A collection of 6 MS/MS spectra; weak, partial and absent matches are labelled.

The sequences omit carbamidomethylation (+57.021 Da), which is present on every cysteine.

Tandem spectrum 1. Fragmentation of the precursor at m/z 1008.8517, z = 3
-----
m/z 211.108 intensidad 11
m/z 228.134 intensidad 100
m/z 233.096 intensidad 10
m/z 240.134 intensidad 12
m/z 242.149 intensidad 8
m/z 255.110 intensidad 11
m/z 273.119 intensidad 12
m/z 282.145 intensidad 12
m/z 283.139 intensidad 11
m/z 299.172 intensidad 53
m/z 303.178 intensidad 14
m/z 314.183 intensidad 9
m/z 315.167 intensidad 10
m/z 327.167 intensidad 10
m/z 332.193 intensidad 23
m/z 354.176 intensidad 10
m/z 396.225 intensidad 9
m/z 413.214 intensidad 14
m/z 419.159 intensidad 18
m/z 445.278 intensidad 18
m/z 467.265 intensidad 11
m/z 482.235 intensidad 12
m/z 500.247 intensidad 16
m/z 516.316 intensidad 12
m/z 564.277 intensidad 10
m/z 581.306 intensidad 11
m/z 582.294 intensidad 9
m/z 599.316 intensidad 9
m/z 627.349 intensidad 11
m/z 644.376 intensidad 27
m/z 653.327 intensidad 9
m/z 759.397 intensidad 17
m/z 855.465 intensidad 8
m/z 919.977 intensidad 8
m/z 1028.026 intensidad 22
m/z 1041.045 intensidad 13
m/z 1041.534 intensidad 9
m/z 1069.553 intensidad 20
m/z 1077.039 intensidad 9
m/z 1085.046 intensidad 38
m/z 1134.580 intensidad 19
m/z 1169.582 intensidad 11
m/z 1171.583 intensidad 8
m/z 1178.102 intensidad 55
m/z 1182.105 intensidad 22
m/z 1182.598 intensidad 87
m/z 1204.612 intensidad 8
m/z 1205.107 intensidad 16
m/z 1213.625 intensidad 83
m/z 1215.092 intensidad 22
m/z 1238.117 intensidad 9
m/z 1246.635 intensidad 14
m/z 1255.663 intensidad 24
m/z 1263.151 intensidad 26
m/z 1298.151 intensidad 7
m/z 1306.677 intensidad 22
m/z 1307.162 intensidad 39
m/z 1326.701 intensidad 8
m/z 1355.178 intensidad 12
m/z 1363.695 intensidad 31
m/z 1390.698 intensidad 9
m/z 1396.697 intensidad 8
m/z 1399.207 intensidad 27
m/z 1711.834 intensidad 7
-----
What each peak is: 211.108 [b2-17]; 228.134 [b2]; 240.134 [internal APA]; 242.149 [internal LQ]; 255.110 [internal ANS-18]; 273.119 [internal ANS]; 282.145 [b3-17]; 299.172 [b3]; 314.183 [y3-18]; 315.167 [y3-17]; 332.193 [y3]; 413.214 [b4]; 445.278 [y4]; 482.235 [b5-18]; 500.247 [b5]; 516.316 [y5]; 581.306 [b6-18]; 582.294 [b6-17]; 599.316 [b6]; 627.349 [y6-17]; 644.376 [y6]; 653.327 [b7-17]; 759.397 [y7]; 855.465 [y16^2]; 919.977 [y17^2]; 1028.026 [y19^2]; 1069.553 [y10-18]; 1085.046 [y20^2]; 1134.580 [y21^2]; 1169.582 [y22-17^2]; 1178.102 [y22^2]; 1204.612 [y23-18^2]; 1205.107 [y23-17^2]; 1213.625 [y23^2]; 1255.663 [y12]; 1263.151 [y24^2]; 1298.151 [y25-17^2]; 1306.677 [y25^2]; 1326.701 [y13]; 1355.178 [y26-17^2]; 1363.695 [y26^2]; 1390.698 [y27-17^2]; 1399.207 [y27^2]
Assignment: NLANSVASVNSEEINRAPAQTVDQALQGK (secure)
Elemental formula: C125H210N40O47; Share of listed intensity explained: 71%; Bond coverage: 18 of 28; Organism: Myxococcus xanthus; Precursor neutral mass: 3023.533 Da

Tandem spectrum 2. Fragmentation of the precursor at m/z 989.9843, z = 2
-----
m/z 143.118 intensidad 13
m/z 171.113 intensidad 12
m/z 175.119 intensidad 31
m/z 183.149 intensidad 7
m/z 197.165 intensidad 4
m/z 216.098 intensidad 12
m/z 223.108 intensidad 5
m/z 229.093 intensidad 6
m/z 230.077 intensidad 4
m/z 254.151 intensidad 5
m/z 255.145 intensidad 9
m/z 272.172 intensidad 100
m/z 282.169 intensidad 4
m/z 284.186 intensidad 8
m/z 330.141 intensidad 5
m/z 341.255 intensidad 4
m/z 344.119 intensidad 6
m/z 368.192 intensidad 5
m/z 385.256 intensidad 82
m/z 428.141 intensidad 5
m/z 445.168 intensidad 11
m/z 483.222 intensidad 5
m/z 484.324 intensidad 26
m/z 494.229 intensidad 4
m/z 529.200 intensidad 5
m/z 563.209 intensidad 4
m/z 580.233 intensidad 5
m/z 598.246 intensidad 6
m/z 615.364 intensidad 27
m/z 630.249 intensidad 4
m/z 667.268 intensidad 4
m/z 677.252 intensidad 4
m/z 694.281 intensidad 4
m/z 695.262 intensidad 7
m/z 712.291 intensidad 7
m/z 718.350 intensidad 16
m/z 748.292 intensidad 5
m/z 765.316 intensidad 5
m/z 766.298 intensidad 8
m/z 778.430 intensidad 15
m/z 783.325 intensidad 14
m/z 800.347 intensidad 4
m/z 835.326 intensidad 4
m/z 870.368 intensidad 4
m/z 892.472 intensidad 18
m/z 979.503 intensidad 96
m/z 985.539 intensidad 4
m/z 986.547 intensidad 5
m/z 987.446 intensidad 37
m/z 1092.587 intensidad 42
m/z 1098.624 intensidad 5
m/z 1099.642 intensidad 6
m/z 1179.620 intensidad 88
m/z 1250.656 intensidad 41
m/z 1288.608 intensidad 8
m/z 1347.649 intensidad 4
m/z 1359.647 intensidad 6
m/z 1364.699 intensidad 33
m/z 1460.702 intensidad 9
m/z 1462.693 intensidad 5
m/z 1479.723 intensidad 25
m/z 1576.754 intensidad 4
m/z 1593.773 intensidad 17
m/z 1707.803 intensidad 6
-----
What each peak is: 143.118 [a2]; 171.113 [b2]; 175.119 [y1]; 216.098 [internal TN]; 229.093 [internal NN]; 230.077 [internal ND]; 254.151 [b3-18]; 255.145 [y2-17]; 272.172 [y2]; 330.141 [internal TNN]; 344.119 [internal NND]; 368.192 [b4-18]; 385.256 [y3]; 445.168 [internal TNND]; 483.222 [b5-17]; 484.324 [y4]; 598.246 [b6-17]; 615.364 [y5]; 712.291 [b7-17]; 778.430 [y6]; 783.325 [b8-17]; 800.347 [b8]; 892.472 [y7]; 979.503 [y8]; 1092.587 [y9]; 1179.620 [y10]; 1250.656 [y11]; 1364.699 [y12]; 1462.693 [y13-17]; 1479.723 [y13]; 1576.754 [y14-17]; 1593.773 [y14]; 1707.803 [b16]
Assignment: GLTNNDNASISNYMVLPR (secure)
Elemental formula: C83H135N25O29S; Share of listed intensity explained: 79%; Bond coverage: 15 of 17; Organism: Myxococcus xanthus; Precursor neutral mass: 1977.954 Da

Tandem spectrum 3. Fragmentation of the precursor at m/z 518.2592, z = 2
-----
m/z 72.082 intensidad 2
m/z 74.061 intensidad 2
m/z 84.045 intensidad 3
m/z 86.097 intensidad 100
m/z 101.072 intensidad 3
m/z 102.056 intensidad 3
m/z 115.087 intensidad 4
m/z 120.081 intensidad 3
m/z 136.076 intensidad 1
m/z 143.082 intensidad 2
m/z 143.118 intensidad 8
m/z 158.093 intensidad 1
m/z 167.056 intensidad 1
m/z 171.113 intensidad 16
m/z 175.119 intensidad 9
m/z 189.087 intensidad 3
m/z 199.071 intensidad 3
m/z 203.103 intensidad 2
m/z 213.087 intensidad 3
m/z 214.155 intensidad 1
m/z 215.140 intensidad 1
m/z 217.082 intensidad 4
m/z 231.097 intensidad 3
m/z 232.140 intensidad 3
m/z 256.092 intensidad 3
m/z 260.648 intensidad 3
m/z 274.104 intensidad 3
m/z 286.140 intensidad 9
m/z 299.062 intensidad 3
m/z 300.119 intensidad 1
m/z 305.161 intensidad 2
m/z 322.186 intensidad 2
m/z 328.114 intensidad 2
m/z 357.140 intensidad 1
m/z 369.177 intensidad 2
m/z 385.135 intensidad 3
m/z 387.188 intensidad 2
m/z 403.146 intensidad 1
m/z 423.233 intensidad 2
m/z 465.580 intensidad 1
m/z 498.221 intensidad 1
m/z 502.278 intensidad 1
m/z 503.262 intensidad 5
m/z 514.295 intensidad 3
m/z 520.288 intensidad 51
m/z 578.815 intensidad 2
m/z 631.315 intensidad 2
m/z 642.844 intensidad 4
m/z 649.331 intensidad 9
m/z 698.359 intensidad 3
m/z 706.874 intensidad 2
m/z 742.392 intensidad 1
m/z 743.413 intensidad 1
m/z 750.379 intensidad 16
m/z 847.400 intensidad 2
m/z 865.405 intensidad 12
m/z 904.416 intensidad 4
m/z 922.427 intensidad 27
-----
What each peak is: 74.061 [immonium T]; 84.045 [immonium E-18]; 86.097 [immonium L/I]; 102.056 [immonium E]; 120.081 [immonium F]; 143.118 [a2]; 158.093 [y1-17]; 171.113 [b2]; 175.119 [y1]; 189.087 [internal DT-28]; 199.071 [internal DT-18]; 203.103 [internal TE-28]; 213.087 [internal TE-18]; 217.082 [internal DT]; 231.097 [internal TE]; 256.092 [internal GDT-18]; 260.648 [y4^2]; 274.104 [internal GDT]; 286.140 [b3]; 305.161 [y2-17]; 322.186 [y2]; 369.177 [b4-18]; 387.188 [b4]; 403.146 [internal GDTE]; 423.233 [y3]; 498.221 [b5-18]; 502.278 [y4-18]; 503.262 [y4-17]; 520.288 [y4]; 631.315 [y5-18]; 649.331 [y5]; 750.379 [y6]; 847.400 [y7-18]; 865.405 [y7]; 904.416 [y8-18]; 922.427 [y8]
Assignment: LGDTEPTFR (uncertain); alternatively IGDTEPTFR (uncertain)
Mass alone cannot separate the I and L versions.
Precursor neutral mass: 1034.504 Da

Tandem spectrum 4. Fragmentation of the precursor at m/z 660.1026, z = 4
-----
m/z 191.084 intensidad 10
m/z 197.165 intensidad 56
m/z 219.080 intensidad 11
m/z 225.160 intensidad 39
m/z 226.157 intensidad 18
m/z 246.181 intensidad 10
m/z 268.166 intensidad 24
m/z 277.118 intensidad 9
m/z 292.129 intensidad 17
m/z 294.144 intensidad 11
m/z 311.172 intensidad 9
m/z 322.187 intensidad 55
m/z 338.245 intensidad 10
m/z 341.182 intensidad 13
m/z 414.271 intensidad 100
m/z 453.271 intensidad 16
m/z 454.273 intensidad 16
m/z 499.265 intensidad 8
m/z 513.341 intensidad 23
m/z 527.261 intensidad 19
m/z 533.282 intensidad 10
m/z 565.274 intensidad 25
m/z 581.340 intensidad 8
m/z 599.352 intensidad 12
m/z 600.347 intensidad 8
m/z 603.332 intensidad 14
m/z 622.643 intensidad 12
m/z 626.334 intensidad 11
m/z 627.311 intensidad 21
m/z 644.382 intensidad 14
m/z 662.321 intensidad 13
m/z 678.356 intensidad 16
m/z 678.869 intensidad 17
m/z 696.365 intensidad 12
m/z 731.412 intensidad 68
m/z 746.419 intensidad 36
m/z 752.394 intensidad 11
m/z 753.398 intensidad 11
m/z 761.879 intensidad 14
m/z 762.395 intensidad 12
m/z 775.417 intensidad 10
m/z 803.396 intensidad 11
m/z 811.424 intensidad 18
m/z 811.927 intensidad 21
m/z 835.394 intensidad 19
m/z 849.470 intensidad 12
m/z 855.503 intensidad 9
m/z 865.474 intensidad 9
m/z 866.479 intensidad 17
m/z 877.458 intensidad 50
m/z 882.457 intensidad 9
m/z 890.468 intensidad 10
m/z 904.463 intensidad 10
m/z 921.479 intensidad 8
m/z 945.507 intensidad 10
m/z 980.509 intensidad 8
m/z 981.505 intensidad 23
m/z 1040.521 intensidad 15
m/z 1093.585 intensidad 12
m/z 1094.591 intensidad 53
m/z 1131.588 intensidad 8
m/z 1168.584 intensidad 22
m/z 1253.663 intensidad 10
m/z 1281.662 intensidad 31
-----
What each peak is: 246.181 [y2]; 268.166 [internal VPA]; 341.182 [internal PKD]; 414.271 [y4]; 513.341 [y5]; 527.261 [internal PKDW]; 581.340 [b5-18]; 599.352 [b5]; 626.334 [internal PKDWV]; 644.382 [y6]; 678.869 [y12^2]; 731.412 [y7]; 746.419 [b6]; 811.424 [b13^2]; 811.927 [b13^2+i]; 849.470 [a7]; 877.458 [b7]; 904.463 [b14^2]; 1040.521 [b8]; 1131.588 [y10]; 1168.584 [b9]; 1253.663 [y21-18^2]; 1281.662 [b10]
Assignment: LREVTFMYQLPKDWVSMVPAVK (secure)
Elemental formula: C123H193N29O31S2; Share of listed intensity explained: 45%; Bond coverage: 14 of 21; Organism: Myxococcus xanthus; Precursor neutral mass: 2636.381 Da
Apparently also in the isolation window: NPVM[Oxidation]MLDEIDKLGADFR (3+, m/z 660.66): 311.172 [b3]; 322.187 [y2]; 565.274 [y5]; 678.356 [y6]; 921.479 [y8]

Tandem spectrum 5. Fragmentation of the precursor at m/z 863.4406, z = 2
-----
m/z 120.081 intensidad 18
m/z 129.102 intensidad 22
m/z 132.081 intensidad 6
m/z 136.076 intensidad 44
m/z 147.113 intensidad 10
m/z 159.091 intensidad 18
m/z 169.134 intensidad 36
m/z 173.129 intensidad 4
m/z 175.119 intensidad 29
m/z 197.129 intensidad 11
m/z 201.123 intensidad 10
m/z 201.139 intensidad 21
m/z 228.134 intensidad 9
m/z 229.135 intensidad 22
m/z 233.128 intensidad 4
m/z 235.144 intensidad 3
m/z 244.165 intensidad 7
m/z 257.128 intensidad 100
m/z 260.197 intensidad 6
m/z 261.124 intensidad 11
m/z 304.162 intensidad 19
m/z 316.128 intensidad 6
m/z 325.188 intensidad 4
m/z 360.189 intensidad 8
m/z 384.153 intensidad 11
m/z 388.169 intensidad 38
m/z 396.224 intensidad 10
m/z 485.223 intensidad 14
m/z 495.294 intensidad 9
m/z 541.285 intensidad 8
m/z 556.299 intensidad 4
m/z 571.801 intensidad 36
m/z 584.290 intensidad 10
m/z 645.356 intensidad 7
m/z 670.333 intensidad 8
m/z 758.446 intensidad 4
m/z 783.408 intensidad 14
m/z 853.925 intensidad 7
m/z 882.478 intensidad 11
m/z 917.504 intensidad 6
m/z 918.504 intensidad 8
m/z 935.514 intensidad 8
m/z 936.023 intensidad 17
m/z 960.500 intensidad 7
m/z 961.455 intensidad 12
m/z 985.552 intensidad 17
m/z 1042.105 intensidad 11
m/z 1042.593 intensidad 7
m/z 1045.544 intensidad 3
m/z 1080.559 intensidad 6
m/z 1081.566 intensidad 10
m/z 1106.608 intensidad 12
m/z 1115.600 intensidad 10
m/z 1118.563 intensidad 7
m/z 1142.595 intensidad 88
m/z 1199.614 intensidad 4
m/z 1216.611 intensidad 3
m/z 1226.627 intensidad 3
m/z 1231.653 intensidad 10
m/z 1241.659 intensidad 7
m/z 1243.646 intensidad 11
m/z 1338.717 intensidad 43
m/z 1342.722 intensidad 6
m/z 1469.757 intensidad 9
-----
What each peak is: 136.076 [immonium Y]; 175.119 [y1]; 304.162 [y2]; 384.153 [b3]; 645.356 [y5]; 758.446 [y6]; 1115.600 [y9]; 1226.627 [y10-17]; 1243.646 [y10]; 1342.722 [y11]
Assignment: GYYVQEEVLLLDER (secure)
Elemental formula: C78H120N18O26; Share of listed intensity explained: 15%; Bond coverage: 7 of 13; Organism: Myxococcus xanthus; Precursor neutral mass: 1724.867 Da

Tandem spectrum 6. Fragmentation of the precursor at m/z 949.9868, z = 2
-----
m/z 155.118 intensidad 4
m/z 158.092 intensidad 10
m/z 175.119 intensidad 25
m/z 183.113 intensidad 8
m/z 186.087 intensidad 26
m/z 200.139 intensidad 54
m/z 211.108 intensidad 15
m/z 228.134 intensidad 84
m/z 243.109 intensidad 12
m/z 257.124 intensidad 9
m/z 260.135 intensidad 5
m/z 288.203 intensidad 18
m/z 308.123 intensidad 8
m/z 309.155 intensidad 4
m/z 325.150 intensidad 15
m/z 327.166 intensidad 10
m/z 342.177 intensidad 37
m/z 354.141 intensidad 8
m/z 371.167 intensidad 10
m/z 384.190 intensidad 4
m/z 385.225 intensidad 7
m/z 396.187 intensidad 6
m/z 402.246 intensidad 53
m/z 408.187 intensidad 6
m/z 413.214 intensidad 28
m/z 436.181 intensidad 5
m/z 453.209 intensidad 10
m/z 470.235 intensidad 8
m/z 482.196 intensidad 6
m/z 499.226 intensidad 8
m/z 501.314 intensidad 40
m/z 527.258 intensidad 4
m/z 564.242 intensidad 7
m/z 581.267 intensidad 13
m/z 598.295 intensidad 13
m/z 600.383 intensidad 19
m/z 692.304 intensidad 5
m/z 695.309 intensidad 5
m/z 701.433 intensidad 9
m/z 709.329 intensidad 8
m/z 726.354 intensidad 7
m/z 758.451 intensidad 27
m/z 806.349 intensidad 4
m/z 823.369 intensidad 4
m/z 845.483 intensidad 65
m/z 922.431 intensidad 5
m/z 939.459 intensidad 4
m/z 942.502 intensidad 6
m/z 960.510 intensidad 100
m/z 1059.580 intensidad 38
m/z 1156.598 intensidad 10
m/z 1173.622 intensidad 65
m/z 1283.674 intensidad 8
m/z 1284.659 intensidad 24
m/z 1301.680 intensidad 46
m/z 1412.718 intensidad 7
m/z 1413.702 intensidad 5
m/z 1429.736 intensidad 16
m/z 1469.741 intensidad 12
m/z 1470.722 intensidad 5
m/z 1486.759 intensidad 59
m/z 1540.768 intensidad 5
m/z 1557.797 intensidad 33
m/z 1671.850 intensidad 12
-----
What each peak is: 158.092 [y1-17]; 175.119 [y1]; 186.087 [internal NA]; 200.139 [a2]; 211.108 [b2-17]; 228.134 [b2]; 243.109 [internal QN]; 257.124 [internal QQ]; 288.203 [y2]; 325.150 [b3-17]; 342.177 [b3]; 371.167 [internal QQN]; 396.187 [b4-17]; 402.246 [y3]; 413.214 [b4]; 453.209 [b5-17]; 470.235 [b5]; 501.314 [y4]; 581.267 [b6-17]; 598.295 [b6]; 600.383 [y5]; 701.433 [y6]; 709.329 [b7-17]; 726.354 [b7]; 758.451 [y7]; 823.369 [b8-17]; 845.483 [y8]; 922.431 [b9-17]; 939.459 [b9]; 942.502 [y9-18]; 960.510 [y9]; 1059.580 [y10]; 1156.598 [y11-17]; 1173.622 [y11]; 1283.674 [y12-18]; 1284.659 [y12-17]; 1301.680 [y12]; 1412.718 [y13-17]; 1429.736 [y13]; 1469.741 [y14-17]; 1486.759 [y14]; 1540.768 [y15-17]; 1557.797 [y15]; 1671.850 [y16]
Assignment: NLNAGQQNVDSGTVVNLR (secure)
Elemental formula: C77H131N27O29; Share of listed intensity explained: 90%; Bond coverage: 16 of 17; Organism: Myxococcus xanthus; Precursor neutral mass: 1897.959 Da

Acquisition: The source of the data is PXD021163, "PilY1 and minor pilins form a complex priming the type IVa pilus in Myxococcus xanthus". The specimen is from Myxococcus xanthus DK 1622. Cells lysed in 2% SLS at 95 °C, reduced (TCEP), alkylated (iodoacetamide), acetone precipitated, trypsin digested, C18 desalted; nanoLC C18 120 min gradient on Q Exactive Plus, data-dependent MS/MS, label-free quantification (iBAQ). The digest was prepared with trypsin.